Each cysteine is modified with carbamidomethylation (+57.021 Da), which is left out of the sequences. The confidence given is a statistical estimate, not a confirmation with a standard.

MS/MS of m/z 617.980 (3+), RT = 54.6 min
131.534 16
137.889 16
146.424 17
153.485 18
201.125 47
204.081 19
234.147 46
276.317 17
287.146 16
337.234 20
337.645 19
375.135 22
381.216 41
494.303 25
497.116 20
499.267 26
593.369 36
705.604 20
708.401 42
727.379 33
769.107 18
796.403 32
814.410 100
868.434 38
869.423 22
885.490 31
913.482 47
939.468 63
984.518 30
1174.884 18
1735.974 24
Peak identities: 234.147 -> y2 +SK, 381.216 -> y3 +F, 494.303 -> y4 +L, 593.369 -> y5 +V, 708.401 -> y6 +D, 868.434 -> y7 +C, 939.468 -> y8 +A, 499.267 -> b4, 727.379 -> b6 +LD, 814.410 -> b7 +S, 913.482 -> b8 +V, 984.518 -> b9 +A, 796.403 -> b7-H2O, 201.125 -> a2, 885.490 -> a8, 375.135 -> int CDV
Best match: DLNRLDSVACDVLFSK (confident)
PTMs: only the fixed ones
Molecular formula: C79H130N22O27S
Calculated mass: 1850.9196 Da
Cleavages seen: 10 of 15
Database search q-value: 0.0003
Peptide ends: one end was not made by the enzyme
Order not fixed by the main ion series: D1-R4, L5-D6, S15-K16

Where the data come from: The protein sample was treated with trypsin for digestion. Mass spectrometer: Orbitrap Exploris 480. Fragmentation method: HCD.